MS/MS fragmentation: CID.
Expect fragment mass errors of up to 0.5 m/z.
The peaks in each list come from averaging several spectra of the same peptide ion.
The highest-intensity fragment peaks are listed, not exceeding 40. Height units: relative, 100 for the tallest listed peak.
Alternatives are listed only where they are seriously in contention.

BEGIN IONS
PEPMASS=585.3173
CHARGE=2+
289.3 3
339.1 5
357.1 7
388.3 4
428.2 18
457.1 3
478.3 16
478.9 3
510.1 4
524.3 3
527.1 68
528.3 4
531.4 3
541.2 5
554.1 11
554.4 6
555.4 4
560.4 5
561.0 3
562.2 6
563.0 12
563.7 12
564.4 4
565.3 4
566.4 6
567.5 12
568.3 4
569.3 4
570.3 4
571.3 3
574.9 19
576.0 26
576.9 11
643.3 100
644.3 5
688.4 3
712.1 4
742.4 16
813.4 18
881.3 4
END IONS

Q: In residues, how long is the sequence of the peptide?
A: It has 13 residues.

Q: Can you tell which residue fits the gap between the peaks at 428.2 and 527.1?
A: The interval measures 98.9 and matches valine (V), residue mass 99.1.

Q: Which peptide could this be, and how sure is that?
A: (+42.01)-AATAAVPSAVGGR
Probability: 99%
Other candidates: none in contention

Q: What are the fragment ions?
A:
mz,ion
643.3,y7
527.1,b6
428.2,b5
813.4,y9
742.4,y8
357.1,b4
644.3,y7 iso1
339.1,b4-H2O
881.3,b10
388.3,y4

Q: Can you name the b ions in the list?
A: b4, b5, b6 and b10.